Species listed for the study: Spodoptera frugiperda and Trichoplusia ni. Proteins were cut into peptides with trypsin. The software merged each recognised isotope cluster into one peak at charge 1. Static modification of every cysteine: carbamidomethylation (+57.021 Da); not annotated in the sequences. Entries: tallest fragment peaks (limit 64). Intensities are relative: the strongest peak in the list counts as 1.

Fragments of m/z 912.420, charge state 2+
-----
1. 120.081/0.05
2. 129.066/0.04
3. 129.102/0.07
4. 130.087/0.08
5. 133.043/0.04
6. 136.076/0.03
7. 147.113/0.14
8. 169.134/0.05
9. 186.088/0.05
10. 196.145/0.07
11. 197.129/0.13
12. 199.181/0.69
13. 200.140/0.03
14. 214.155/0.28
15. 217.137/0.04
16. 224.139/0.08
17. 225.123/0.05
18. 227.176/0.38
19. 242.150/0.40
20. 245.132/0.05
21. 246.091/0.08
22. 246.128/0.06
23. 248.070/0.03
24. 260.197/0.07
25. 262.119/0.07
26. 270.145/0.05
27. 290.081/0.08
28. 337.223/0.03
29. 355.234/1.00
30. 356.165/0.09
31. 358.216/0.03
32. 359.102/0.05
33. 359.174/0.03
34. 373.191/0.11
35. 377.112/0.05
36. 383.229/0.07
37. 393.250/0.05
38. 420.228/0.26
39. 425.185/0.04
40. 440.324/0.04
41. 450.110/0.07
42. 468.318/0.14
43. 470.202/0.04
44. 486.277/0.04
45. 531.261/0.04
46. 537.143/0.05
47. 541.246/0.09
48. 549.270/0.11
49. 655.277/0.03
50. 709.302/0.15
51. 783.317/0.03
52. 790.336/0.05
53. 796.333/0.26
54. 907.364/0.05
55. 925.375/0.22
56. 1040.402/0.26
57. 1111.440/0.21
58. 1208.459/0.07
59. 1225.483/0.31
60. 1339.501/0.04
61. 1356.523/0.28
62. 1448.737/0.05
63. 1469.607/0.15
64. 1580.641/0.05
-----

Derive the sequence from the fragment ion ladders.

The uncharged mass of the precursor at m/z 912.420 (2+) is 1822.825 Da.

Take water plus a proton (19.018) as the start and read the y series from the C-terminus:
y1 147.113: +128.095 = K
y2 260.197: +113.084 = L/I
y3 420.228: +160.031 = C(+57.02)
y4 549.270: +129.042 = E
y5 709.302: +160.032 = C(+57.02)
y6 796.333: +87.031 = S
y7 925.375: +129.042 = E
y8 1040.402: +115.027 = D
y9 1111.440: +71.038 = A
y10 1225.483: +114.043 = N
y11 1356.523: +131.040 = M
y12 1469.607: +113.084 = L/I
From the last y ion to the intact peptide (MH+): 354.23 = a gap of unknown composition

b ladder, starting at 1.007 for a proton, read from the N-terminus:
b2 227.176: +226.169 = perhaps L/I + L/I
b3 355.234: +128.058 = Q
b4 468.318: +113.084 = L/I

Together the steps give [226.169]QLMNADESCECLK, with each open stretch written as its mass. Leu and Ile weigh the same, so both are written L.

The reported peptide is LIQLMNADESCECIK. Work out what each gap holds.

Gap 226.169 -> LI (226.168)
Peptide mass: 1822.826 Da (calculated).

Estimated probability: 99%
Marked peaks:
y1-H2O+	129.102
y1-NH3+	130.087
Imm-C(cam)	133.043
y1+	147.113
int(NA)	186.088
a2+	199.181
int(IQ-CO)	214.155
int(LM-CO)	217.137
b2+	227.176
int(IQ)	242.150
int(LM)	245.132
int(MN)	246.091
int(SC)	248.070
y2+	260.197
int(CE)	290.081
b3-H2O+	337.223
b3+	355.234
int(ESC-H2O)	359.102
int(LMN)	359.174
int(QLM)	373.191
int(ESC)	377.112
y3+	420.228
a4+	440.324
int(CEC)	450.110
b4+	468.318
int(IQLM)	486.277
y4-H2O+	531.261
int(SCEC)	537.143
y4+	549.270
y5+	709.302
y13-H2O++	790.336
y6+	796.333
y7-H2O+	907.364
y7+	925.375
y8+	1040.402
y9+	1111.440
y10-NH3+	1208.459
y10+	1225.483
y11-NH3+	1339.501
y11+	1356.523
y12+	1469.607
y13-NH3+	1580.641